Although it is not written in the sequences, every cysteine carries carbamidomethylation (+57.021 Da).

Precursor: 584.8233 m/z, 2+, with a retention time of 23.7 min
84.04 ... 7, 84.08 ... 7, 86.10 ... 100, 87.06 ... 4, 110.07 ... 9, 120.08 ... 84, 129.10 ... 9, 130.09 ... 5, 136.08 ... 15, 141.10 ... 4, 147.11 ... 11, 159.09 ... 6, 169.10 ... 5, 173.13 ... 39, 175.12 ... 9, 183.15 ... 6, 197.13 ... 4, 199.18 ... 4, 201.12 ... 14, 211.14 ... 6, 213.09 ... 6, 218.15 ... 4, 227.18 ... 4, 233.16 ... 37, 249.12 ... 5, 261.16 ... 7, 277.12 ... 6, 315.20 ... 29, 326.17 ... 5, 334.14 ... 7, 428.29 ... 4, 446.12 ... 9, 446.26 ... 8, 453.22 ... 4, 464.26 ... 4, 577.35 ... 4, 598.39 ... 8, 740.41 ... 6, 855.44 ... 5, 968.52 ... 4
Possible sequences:
* SIIDYLAFAR, highly likely, 90%
Elemental formula: C55H85N13O15
Mass error: +2.8 ppm
Explained intensity: 57%
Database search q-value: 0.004
Observed mass: 1167.632 Da
Order taken from the database: S1-I2, A7-A9
Interpreted peaks: 86.10: Imm-L/I; 120.08: Imm-F; 136.08: Imm-Y; 173.13: a2; 175.12: y1; 199.18: int II-CO; 201.12: b2; 227.18: int II; 464.26: y4; 577.35: y5; 740.41: y6; 855.44: y7; 968.52: y8

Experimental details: The protease here was trypsin. The instrument in this experiment was Q Exactive; ions were fragmented by HCD.